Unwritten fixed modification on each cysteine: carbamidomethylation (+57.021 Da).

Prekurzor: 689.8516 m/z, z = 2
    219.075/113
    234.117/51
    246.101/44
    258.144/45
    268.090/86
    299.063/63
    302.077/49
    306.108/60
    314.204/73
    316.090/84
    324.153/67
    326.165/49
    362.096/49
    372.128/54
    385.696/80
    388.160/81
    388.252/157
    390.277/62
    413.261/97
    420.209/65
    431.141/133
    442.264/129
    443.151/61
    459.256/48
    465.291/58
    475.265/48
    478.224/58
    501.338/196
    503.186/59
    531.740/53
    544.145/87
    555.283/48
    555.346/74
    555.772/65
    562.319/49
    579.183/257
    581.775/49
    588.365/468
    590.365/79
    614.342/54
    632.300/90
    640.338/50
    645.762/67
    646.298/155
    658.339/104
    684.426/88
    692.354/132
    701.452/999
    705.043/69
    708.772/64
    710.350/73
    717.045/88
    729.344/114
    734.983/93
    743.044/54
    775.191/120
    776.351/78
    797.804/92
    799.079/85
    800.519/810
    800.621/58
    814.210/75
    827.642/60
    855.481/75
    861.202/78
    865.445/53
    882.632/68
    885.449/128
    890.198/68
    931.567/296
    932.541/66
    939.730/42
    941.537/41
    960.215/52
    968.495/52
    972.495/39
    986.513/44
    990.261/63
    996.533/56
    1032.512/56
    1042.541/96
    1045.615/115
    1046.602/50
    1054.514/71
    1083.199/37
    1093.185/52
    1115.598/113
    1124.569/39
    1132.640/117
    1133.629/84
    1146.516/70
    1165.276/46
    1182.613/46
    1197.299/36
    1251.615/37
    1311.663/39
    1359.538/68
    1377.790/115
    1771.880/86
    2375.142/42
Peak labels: y3 +IQK = 388.252, y4 +L = 501.338, y5 +S = 588.365, y6 +L = 701.452, y7 +V = 800.519, y8 +M = 931.567, y9 +N = 1045.615, y10 +S = 1132.640, b5 = 579.183, y2-NH3 = 258.144, y6-NH3 = 684.426, y10-NH3 = 1115.598, b3-H2O = 316.090, a2 = 219.075, a3 = 306.108, int. LSL = 314.204, int. SLIQ = 442.264
Likeliest peptide: DMSNMVLSLIQK
Assignment confidence: near certain
Theoretical neutral mass: 1377.6996 Da; Precursor error: -7.9 ppm; Matched intensity: 42%; Cleavages seen: 8 of 11; Observed mass: 1377.689 Da; Specificity: one end was not made by the enzyme; Order taken from the database: D1-M2, I10-K12

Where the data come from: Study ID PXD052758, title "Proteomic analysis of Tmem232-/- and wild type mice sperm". Sample origin: Mus musculus. Recorded for this sample: material: sperm from caudal epididymis; time: 8 weeks old; multiplexed genotypes: Tmem232 knockout and wild type. The peptides result from digestion with trypsin. Note that the instrument was timsTOF Pro. Where isotope peaks gave a fragment's charge, it was converted to its singly charged m/z.